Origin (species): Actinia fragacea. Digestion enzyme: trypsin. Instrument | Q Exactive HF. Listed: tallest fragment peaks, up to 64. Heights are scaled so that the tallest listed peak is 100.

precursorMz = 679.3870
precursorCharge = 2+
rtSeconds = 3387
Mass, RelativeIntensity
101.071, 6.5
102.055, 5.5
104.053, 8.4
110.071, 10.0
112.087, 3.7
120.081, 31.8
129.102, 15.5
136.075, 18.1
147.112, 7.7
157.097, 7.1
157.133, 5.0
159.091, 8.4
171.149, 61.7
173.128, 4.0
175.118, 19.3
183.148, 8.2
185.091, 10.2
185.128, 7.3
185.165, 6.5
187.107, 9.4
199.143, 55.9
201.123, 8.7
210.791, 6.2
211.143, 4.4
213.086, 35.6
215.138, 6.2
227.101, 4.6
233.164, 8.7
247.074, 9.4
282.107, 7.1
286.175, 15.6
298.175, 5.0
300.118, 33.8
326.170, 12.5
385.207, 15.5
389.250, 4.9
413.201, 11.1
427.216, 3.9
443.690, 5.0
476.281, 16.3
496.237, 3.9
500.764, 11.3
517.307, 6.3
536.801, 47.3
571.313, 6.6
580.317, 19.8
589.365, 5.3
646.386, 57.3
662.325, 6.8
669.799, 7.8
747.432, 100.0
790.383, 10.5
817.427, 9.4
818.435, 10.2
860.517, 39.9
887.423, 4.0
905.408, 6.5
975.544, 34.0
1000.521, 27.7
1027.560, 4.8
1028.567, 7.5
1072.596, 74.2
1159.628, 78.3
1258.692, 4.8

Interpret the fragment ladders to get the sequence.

The precursor at m/z 679.3870, charge 2+, has a neutral mass of 1356.759 Da.

Reading the y ions from the C-terminus, with water plus a proton (19.018) as the start:
y1 175.118: +156.100 = R
y3 389.250: +214.132 = a gap that fits L/I + T (order open)
y4 476.281: +87.031 = S
y5 589.365: +113.084 = L/I
y6 646.386: +57.021 = G
y7 747.432: +101.046 = T
y8 860.517: +113.085 = L/I
y9 975.544: +115.027 = D
y10 1072.596: +97.052 = P
y11 1159.628: +87.032 = S
y12 1258.692: +99.064 = V
Last y -> MH+ (whole peptide): 99.07 = V

Starting from a proton (1.007), the b series reads from the N-terminus:
b2 199.143: +198.136 = a mass that would fit V + V
b3 286.175: +87.032 = S

So far the sequence reads VVSPDLTGLS[214.132]R, with masses in place of the unread parts. I and L are not distinguished.

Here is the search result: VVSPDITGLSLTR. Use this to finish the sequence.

Gap 214.132 -> LT (214.132)
The whole peptide comes to 1356.761 Da, against 1356.759 measured.

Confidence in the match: 0.99
Peak annotations: 175.118 y1 +R | 389.250 y3 +LT | 476.281 y4 +S | 589.365 y5 +L | 646.386 y6 +G | 747.432 y7 +T | 860.517 y8 +I | 975.544 y9 +D | 1072.596 y10 +P | 536.801 y10++ | 1159.628 y11 +S | 580.317 y11++ | 1258.692 y12 +V | 199.143 b2 +VV | 286.175 b3 +S | 571.313 y11-H2O++ | 171.149 a2 | 157.097 int(SP-CO) | 173.128 int(LS-CO) | 185.091 int(SP) | 187.107 int(VS) | 201.123 int(LS) | 213.086 int(PD) | 215.138 int(IT) | 282.107 int(SPD-H2O) | 300.118 int(SPD) | 326.170 int(PDI) | 413.201 int(SPDI) | 427.216 int(PDIT) | 112.087 imm(R-NH3)